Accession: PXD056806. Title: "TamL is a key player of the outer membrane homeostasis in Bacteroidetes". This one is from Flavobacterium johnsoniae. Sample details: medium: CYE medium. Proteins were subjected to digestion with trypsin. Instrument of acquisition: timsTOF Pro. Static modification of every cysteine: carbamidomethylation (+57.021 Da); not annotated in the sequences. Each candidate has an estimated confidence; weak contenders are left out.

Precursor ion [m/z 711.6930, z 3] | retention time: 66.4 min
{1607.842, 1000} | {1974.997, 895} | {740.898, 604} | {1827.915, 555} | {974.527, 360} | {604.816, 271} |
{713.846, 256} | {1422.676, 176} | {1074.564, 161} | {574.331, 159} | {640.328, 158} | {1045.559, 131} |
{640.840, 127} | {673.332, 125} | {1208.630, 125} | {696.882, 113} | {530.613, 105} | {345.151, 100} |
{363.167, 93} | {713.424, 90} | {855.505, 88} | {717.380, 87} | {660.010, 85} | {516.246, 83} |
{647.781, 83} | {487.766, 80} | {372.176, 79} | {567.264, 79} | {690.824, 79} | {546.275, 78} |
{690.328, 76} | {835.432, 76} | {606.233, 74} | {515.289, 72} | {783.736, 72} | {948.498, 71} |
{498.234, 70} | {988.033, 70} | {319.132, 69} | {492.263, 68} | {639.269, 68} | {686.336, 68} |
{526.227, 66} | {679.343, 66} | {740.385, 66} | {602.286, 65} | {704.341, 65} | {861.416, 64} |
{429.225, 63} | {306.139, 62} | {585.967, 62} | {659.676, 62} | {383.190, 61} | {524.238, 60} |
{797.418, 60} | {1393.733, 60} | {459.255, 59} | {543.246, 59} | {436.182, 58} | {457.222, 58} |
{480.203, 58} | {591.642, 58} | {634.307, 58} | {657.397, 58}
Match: SAFGYQSLAYAGLETGVKDR (0.99)
Modified residues: none | Intensity explained: 51% | Precursor neutral mass: 2132.057 Da
Peak identities: 306.139 b(3), 345.151 b(4)-H2O, 363.167 b(4), 436.182 GYQS internal, 459.255 y(8)^2+, 487.766 y(9)^2+, 498.234 a(5), 526.227 b(5), 574.331 y(5), 604.816 y(11)^2+, 640.328 y(12)^2+, 696.882 y(13)^2+, 740.385 y(14)^2+, 974.527 y(9), 1045.559 y(10), 1208.630 y(11), 1607.842 y(15), 1827.915 y(17), 1974.997 y(18)